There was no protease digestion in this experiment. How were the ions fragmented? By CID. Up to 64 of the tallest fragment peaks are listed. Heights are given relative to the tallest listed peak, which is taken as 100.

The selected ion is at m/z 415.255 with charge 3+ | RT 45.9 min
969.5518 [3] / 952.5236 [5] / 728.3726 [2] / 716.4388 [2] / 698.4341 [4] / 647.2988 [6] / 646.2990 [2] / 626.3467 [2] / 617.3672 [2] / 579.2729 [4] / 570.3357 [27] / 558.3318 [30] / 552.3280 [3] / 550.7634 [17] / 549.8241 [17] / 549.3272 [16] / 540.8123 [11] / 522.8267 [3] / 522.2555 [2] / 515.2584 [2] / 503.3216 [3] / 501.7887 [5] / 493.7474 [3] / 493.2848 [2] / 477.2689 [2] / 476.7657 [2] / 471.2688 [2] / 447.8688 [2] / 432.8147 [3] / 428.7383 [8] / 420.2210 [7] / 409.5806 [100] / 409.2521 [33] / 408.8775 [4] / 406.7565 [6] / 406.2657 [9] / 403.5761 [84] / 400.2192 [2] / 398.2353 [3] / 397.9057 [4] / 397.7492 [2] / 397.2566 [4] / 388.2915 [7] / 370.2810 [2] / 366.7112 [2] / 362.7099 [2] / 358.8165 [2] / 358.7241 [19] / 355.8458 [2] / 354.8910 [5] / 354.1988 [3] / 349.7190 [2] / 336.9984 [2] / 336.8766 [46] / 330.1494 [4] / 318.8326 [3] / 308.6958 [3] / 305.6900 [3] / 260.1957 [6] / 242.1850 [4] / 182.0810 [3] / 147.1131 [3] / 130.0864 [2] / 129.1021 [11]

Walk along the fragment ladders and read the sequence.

Precursor neutral mass is 1242.743 Da (m/z 415.255, charge state 3+).

Stepping through the y ions from the C-terminus, beginning from water plus a proton (19.018):
y1 147.1131: +128.0953 = K
y3 388.2915: +241.1784 = a mass that would fit K + L/I
y4 503.3216: +115.0301 = D
y5 617.3672: +114.0456 = N
Step from the final y ion to the whole peptide (MH+): 626.38 = an open gap

Reading the b ions from the N-terminus, with a proton (1.007) as the start:
b2 242.1850: +241.1777 = a mass that would fit K + L/I
b3 370.2810: +128.0960 = K
b? 969.5518: +599.2708 = an open gap
End of the b ladder to MH+ - H2O: 256.19 = a gap consistent with K + K

Between the cleavages of b 370.2810 and y 617.3672, by the precursor mass: 257.11 = a mass that would fit A + W, or E + Q
Between the cleavages of b 969.5518 and y 388.2915, by the precursor mass: 113.09 = L/I
Between the cleavages of b 969.5518 and y 147.1131, by the precursor mass: 128.09 = K

Putting the steps together: <241.1777>K<257.11>NDLKK. This is not a full sequence. Mass does not tell L from I, so L stands for either.

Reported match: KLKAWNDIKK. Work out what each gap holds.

Gap 241.1777 -> KL (241.179)
Gap 257.11 -> AW (257.116)
Total: 1242.745 Da calculated, 1242.743 Da from the precursor.

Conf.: 0.99
Fragment ions: 129.10: y1-H2O | 130.09: y1-NH3 | 147.11: y1 | 242.19: b2 | 305.69: b5-NH3²⁺ | 362.71: b6-NH3²⁺ | 370.28: b3 | 388.29: y3 | 409.25: parent-H2O³⁺ | 409.58: parent-NH3³⁺ | 420.22: b7-NH3²⁺ | 428.74: b7²⁺ | 476.77: b8-NH3²⁺ | 477.27: b8-NH3²⁺ M+1 | 501.79: y8²⁺ | 503.32: y4 | 540.81: b9-NH3²⁺ | 549.33: b9²⁺ | 549.82: y9-NH3²⁺ | 558.33: y9²⁺ | 617.37: y5 | 952.52: b8-NH3 | 969.55: b8